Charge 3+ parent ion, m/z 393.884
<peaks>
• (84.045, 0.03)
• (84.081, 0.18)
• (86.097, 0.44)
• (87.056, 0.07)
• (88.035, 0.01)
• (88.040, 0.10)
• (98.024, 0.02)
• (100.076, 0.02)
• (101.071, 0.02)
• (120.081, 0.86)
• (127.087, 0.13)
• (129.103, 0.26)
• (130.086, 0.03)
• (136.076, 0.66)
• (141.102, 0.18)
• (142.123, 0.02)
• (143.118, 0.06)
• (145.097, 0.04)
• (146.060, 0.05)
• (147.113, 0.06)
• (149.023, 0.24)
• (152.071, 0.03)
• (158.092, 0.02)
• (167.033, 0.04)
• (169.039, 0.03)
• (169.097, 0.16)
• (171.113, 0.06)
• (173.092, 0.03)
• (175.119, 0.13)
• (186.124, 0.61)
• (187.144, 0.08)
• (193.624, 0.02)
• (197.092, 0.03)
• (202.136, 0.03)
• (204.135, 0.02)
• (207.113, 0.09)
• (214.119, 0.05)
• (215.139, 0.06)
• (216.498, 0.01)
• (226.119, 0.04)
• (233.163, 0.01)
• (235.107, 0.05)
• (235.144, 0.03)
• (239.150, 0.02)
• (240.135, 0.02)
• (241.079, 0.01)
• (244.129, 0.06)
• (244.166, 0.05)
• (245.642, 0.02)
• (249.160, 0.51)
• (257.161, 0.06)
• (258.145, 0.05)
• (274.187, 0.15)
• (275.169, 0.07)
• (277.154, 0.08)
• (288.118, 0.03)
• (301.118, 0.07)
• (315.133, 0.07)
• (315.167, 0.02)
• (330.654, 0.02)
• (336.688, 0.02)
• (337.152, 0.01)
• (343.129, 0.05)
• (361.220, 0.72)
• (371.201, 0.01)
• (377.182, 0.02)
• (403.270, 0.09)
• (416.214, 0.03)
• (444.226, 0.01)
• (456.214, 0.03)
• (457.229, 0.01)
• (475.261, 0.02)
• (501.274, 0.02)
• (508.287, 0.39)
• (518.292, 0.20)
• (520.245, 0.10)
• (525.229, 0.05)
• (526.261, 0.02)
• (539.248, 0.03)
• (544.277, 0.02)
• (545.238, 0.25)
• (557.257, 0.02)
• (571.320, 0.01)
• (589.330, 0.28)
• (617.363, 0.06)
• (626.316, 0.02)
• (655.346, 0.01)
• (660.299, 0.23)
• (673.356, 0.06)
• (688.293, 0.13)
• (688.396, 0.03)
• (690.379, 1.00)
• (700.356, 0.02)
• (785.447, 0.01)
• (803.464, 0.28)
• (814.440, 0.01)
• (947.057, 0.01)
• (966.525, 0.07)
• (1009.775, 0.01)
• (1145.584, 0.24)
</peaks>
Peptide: VYNITINSQK (0.80) or VNYITINSQK (0.20)
Neutral mass: 1178.630 Da
Fragment matches under the best match: {"84.045": "Imm-Q-NH3", "84.081": "Imm-K-NH3", "86.097": "Imm-L/I", "87.056": "Imm-N", "101.071": "Imm-Q", "129.103": "y(1)-H2O", "130.086": "y(1)-NH3", "136.076": "Imm-Y", "147.113": "y(1)", "173.092": "y(3)-NH3++", "235.144": "a(2)", "257.161": "y(2)-H2O", "258.145": "y(2)-NH3", "275.169": "y(2)", "315.167": "internal INS", "336.688": "y(6)-H2O++", "377.182": "b(3)", "416.214": "internal TINS", "571.320": "y(5)-H2O", "589.330": "y(5)", "673.356": "y(6)-NH3", "690.379": "y(6)", "785.447": "y(7)-H2O", "803.464": "y(7)"}

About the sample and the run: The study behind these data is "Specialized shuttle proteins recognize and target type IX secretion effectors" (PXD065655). Derived from Flavobacterium johnsoniae. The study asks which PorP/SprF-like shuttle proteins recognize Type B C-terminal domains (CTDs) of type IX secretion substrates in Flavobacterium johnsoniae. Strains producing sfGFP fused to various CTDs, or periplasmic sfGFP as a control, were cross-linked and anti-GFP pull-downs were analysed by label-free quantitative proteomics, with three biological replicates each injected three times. Sample conditions: strain: CJ1827 (streptomycin-resistant derivative of ATCC 17061); material: cell lysate; medium: Casitone Yeast Extract (CYE); extract: anti-GFP co-immunoprecipitation after DSSO cross-linking. Protease: trypsin. The instrument in this experiment was Q Exactive Plus. Where isotope peaks gave a fragment's charge, it was converted to its singly charged m/z.